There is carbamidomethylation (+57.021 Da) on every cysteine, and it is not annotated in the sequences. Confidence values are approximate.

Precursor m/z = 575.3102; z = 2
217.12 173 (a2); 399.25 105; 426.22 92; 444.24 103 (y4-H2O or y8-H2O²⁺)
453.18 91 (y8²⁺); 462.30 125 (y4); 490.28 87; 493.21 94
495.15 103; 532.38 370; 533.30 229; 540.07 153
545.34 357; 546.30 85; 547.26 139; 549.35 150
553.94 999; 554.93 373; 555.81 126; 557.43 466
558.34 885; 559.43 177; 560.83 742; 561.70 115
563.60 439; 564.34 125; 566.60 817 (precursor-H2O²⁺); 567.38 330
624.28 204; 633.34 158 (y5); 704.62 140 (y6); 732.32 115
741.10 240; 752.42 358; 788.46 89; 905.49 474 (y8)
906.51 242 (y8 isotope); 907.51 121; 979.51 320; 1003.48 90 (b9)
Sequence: MINSAK(+43.01)IAMK, 90%
Mods: carbamylation on K6
Elemental formula: C48H88N14O14S2
Theoretical neutral mass: 1148.6046 Da
Precursor mass error: +1.1 ppm
Explained intensity: 23%
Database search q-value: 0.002
Taxon: Bacillus subtilis
Observed mass: 1148.606 Da
Order not fixed by the main ion series: M1-I2, N3-S4, I7-M9

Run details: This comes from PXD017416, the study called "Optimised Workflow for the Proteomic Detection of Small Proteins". The analysed material came from Bacillus subtilis subsp. subtilis str. 168. Proteins were proteolysed with trypsin. Spectra were acquired by CID fragmentation. Expect fragment mass errors of up to 0.5 m/z.